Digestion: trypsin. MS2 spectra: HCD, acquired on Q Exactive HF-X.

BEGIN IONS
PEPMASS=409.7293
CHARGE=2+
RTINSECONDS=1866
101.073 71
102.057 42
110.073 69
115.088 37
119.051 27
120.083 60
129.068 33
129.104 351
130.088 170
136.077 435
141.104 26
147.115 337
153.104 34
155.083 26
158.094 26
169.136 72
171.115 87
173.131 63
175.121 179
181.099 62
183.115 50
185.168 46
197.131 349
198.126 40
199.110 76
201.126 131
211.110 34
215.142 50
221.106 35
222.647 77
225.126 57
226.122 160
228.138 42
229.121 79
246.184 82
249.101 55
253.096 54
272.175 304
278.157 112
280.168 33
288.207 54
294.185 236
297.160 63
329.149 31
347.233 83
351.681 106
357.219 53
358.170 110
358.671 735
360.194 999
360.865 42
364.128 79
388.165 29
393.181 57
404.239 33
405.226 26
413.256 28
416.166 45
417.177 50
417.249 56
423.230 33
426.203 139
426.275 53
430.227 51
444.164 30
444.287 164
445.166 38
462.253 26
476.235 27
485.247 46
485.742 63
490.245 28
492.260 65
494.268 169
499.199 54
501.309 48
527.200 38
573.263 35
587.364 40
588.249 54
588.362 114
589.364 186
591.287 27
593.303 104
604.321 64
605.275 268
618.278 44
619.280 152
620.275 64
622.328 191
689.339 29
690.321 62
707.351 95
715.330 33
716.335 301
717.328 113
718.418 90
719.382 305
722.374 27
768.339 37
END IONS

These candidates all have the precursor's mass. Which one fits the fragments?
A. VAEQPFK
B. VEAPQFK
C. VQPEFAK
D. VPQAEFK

It is D, VPQAEFK.

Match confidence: 0.99
Annotation:
- 147.115: y1+
- 294.185: y2+
- 423.230: y3+
- 494.268: y4+
- 622.328: y5+
- 719.382: y6+
- 360.194: y6++
- 197.131: b2+
- 129.104: y1-H2O+
- 130.088: y1-NH3+
- 604.321: y5-H2O+
- 351.681: y6-NH3++
- 169.136: a2+
- 297.160: int(PQA)
- 329.149: int(QAE)
- 426.203: int(PQAE)
- 101.073: Q immonium
- 102.057: E immonium
- 120.083: F immonium